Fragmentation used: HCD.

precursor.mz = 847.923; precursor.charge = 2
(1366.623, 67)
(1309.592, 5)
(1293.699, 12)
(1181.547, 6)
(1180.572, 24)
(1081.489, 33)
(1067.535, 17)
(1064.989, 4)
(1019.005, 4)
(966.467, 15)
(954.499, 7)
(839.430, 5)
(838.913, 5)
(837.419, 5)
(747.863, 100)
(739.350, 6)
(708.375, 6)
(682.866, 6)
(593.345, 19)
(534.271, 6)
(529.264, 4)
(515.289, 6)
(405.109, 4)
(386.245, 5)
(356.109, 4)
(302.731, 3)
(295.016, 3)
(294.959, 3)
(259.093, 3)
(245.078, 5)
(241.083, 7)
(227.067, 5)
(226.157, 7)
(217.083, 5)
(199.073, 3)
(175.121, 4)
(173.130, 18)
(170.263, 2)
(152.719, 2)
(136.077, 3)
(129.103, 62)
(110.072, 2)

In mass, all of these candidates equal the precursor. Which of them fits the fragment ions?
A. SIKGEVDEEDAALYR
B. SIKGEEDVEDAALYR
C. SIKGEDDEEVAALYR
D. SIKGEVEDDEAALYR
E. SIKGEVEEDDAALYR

A
A count of matched b and y ions gives 11 for A, 9 for B, 7 for C, 9 for D and 9 for E.

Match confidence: 99%
Assignments: imm Y at 136.077, a(2) at 173.130, y(1) at 175.121, internal DE-CO at 217.083, internal DE-H2O at 227.067, internal EE-H2O at 241.083, internal DE at 245.078, internal EE at 259.093, b(4) at 386.245, b(5) at 515.289, y(5) at 593.345, y(6) at 708.375, y(13)-NH3^2+ at 739.350, y(13)^2+ at 747.863, y(7) at 837.419, p-H2O^2+ at 838.913, y(8) at 966.467, y(9) at 1081.489, y(10) at 1180.572, y(11) at 1309.592, y(12) at 1366.623